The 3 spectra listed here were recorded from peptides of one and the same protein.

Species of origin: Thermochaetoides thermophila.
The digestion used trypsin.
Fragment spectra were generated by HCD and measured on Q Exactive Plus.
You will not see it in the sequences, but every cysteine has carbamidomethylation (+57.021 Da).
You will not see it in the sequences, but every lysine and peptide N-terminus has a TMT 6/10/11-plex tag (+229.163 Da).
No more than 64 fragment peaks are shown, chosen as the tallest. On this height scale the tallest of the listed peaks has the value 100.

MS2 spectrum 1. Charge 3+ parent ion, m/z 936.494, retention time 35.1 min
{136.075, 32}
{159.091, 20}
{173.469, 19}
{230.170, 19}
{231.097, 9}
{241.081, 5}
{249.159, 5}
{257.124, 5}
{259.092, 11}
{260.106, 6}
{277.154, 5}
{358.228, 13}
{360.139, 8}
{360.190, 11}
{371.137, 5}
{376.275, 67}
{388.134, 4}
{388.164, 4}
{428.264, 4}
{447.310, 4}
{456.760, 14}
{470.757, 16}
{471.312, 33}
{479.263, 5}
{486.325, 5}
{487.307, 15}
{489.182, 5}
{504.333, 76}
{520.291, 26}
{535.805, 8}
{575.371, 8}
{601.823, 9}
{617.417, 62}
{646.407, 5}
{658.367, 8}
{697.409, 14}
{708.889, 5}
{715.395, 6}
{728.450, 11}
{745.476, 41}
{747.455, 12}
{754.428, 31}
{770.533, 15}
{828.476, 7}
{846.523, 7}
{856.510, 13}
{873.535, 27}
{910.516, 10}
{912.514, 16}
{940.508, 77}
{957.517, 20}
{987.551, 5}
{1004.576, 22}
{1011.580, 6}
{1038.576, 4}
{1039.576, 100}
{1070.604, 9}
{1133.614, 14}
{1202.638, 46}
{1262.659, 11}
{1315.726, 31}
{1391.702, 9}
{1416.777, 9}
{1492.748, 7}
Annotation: {"imm(Y)": 136.08, "imm(W)": 159.09, "intact tag": 230.17, "internal TE": 231.10, "internal EE-H2O": 241.08, "internal YL-CO": 249.16, "internal QQ": 257.12, "internal EE": 259.09, "internal MQ": 260.11, "internal YL": 277.15, "b1+": 358.23, "internal TEE": 360.14, "y1+": 376.28, "internal EEE": 388.13, "internal MQQ": 388.16, "b2+": 471.31, "y2-H2O+": 486.33, "y2-NH3+": 487.31, "internal TEEE": 489.18, "y2+": 504.33, "y3+": 617.42, "b4+": 697.41, "y4-NH3+": 728.45, "y4+": 745.48, "b5+": 754.43, "y5-NH3+": 856.51, "y5+": 873.54, "a6+": 912.51, "b6+": 940.51, "y6-NH3+": 987.55, "y6+": 1004.58, "a7+": 1011.58, "b7+": 1039.58, "y7+": 1133.61, "b8+": 1202.64, "y8+": 1262.66, "b9+": 1315.73, "y9+": 1391.70, "b10+": 1416.78, "y10+": 1492.75}
Match: QLPEGWVYLTEEEMQQLQK
Assignment confidence: 0.99

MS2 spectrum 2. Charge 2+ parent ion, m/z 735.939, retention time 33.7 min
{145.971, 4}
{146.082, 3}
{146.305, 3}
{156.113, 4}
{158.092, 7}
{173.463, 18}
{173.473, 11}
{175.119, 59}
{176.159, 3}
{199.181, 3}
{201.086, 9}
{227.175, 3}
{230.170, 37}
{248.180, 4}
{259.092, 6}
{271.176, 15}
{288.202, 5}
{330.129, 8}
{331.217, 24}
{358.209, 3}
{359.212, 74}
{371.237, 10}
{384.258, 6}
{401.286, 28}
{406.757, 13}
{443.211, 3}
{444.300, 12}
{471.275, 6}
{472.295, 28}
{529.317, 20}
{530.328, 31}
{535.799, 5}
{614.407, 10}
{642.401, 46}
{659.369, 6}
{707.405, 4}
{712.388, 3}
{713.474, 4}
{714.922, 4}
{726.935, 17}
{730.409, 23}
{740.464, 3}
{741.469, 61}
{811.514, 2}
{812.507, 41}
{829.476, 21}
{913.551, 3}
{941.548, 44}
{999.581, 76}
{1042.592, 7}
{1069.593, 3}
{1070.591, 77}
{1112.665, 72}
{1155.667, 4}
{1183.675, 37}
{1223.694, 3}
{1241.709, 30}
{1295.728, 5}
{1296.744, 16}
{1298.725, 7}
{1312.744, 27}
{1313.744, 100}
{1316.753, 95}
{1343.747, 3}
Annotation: {"y1-NH3+": 158.09, "y1+": 175.12, "internal LL-CO": 199.18, "internal AE": 201.09, "internal LL": 227.18, "intact tag": 230.17, "internal EE": 259.09, "y2-NH3+": 271.18, "y2+": 288.20, "internal AEE": 330.13, "a1+": 331.22, "b1+": 359.21, "y3-NH3+": 384.26, "y3+": 401.29, "internal AEEL": 443.21, "a2+": 444.30, "b2+": 472.30, "b3+": 529.32, "y4+": 530.33, "a4+": 614.41, "b4+": 642.40, "y5+": 659.37, "a5+": 713.47, "p-H2O++": 726.94, "y6+": 730.41, "b5+": 741.47, "b6+": 812.51, "y7+": 829.48, "a7+": 913.55, "b7+": 941.55, "y9+": 999.58, "a8+": 1042.59, "b8+": 1070.59, "y10+": 1112.67, "b9+": 1183.68}
Match: EIGLVAEELLR
Assignment confidence: 0.99

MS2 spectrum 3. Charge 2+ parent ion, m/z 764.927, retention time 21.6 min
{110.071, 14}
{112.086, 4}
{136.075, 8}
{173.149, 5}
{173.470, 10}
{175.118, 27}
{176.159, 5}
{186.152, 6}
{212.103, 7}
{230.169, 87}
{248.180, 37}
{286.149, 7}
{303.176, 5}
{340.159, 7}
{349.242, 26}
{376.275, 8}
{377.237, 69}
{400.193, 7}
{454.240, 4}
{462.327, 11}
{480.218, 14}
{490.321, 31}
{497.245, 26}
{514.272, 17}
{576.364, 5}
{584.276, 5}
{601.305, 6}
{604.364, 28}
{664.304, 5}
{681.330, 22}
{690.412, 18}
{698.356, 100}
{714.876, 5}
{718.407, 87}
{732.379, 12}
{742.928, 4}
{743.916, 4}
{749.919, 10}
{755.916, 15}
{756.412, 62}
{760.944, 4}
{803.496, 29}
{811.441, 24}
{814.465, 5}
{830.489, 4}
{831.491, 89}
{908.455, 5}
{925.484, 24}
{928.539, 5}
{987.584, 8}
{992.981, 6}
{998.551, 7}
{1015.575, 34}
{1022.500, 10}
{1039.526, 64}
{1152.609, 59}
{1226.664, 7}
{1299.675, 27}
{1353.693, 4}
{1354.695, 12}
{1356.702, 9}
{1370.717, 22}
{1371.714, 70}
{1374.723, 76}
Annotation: {"imm(R-NH3)": 112.09, "y1+": 175.12, "internal PN": 212.10, "intact tag": 230.17, "y2-NH3+": 286.15, "y2+": 303.18, "internal PNQ": 340.16, "a1+": 349.24, "b1+": 377.24, "y3-NH3+": 400.19, "y8-H2O++": 454.24, "a2+": 462.33, "b2+": 490.32, "y4-NH3+": 497.25, "y4+": 514.27, "a3+": 576.36, "y5-NH3+": 584.28, "y5+": 601.31, "b3+": 604.36, "y6-NH3+": 681.33, "a4+": 690.41, "y6+": 698.36, "b4+": 718.41, "p-H2O++": 755.92, "p-NH3++": 756.41, "a5+": 803.50, "y7+": 811.44, "b5-NH3+": 814.47, "b5+": 831.49, "y8-NH3+": 908.46, "y8+": 925.48, "b6+": 928.54, "a7+": 987.58, "b7-NH3+": 998.55, "b7+": 1015.58, "y9-NH3+": 1022.50, "y9+": 1039.53, "y10+": 1152.61, "b9+": 1226.66}
Match: FINNLPSPNQR
Assignment confidence: 0.99

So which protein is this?
Mitochondrial respiratory chain complexes assembly protein rca1-like protein (CTHT_0029080, G0S820, Chaetomium thermophilum).

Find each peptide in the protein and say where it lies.
QLPEGWVYLTEEEMQQLQK (71-89), FINNLPSPNQR (90-100), EIGLVAEELLR (871-881).

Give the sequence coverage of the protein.
41/953 residues (4%).